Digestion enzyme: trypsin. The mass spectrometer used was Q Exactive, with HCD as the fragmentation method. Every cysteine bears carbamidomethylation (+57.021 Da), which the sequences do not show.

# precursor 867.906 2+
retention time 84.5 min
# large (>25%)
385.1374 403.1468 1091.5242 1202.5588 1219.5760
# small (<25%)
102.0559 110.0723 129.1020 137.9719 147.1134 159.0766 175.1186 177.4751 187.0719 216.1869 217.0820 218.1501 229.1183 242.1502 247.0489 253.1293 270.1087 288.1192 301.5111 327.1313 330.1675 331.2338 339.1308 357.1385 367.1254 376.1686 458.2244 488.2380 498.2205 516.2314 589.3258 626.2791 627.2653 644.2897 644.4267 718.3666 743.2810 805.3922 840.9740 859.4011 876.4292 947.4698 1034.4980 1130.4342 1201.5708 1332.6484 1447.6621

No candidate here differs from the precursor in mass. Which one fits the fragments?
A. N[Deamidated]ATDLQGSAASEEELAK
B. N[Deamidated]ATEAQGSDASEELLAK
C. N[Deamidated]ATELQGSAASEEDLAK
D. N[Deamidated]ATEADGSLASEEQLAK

Option A. b and y ions with a match: 17 for A, 5 for B, 5 for C and 5 for D.

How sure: firm
Fragment assignments: 147.1134 y1, 218.1501 y2, 331.2338 y3, 589.3258 y5, 718.3666 y6, 805.3922 y7, 876.4292 y8, 947.4698 y9, 1034.4980 y10, 1091.5242 y11, 1219.5760 y12, 1332.6484 y13, 187.0719 b2, 288.1192 b3, 403.1468 b4, 516.2314 b5, 644.2897 b6, 129.1020 y1-H2O, 1201.5708 y12-H2O, 1202.5588 y12-NH3, 270.1087 b3-H2O, 385.1374 b4-H2O, 498.2205 b5-H2O, 626.2791 b6-H2O, 627.2653 b6-NH3, 159.0766 a2, 488.2380 a5, 859.4011 precursor-NH3^2+, 217.0820 internal TD, 229.1183 internal DL, 242.1502 internal LQ, 330.1675 internal TDL, 458.2244 internal TDLQ, 102.0559 imm E